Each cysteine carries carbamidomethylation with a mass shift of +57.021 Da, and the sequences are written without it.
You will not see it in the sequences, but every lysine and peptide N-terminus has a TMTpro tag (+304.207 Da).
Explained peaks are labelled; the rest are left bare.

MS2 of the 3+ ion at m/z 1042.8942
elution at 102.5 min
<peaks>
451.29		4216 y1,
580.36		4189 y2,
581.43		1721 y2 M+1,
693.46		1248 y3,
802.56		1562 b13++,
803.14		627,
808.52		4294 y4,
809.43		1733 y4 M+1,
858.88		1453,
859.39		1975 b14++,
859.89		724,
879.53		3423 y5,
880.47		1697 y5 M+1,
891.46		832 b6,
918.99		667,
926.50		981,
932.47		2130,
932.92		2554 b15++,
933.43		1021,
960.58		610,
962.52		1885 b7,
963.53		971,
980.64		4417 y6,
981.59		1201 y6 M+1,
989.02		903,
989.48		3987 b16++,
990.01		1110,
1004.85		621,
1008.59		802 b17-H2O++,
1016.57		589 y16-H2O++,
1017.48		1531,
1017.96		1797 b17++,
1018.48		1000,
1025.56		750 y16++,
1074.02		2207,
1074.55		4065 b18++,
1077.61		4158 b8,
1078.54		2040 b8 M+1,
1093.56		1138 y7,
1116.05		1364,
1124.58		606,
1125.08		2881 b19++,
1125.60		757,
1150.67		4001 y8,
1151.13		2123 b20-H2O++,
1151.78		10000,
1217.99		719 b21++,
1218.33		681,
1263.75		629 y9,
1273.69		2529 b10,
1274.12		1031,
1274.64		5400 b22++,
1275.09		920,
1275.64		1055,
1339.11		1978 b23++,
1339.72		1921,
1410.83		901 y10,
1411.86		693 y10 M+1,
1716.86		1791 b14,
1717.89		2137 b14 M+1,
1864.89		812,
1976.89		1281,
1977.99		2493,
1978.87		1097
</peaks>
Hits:
1) VEATGEADPVSQDIFIGITADLEK (firm)
Modified residues: only the fixed ones | Formula: C126[13C]14H226N28[15N]4O47 | Monoisotopic mass: 3125.6629 Da | Cleavages seen: 15 of 23 | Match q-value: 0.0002 | From protein: Non-specific DNA-binding protein Dps / Iron-binding ferritin-like antioxidant protein / Ferroxidase (KY5_5884, A0A291QH19) | Species: Streptomyces formicae | Observed mass: 3125.661 Da

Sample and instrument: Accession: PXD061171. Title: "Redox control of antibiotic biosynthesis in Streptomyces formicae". The sample under study is from Streptomyces formicae. Recorded for this sample: material: whole-cell biomass; medium: SFM agar; time: 5 days growth. The digesting enzyme was trypsin. Data were collected with CID fragmentation on Orbitrap Eclipse. MS2 resolution: low (0.5 m/z tolerance).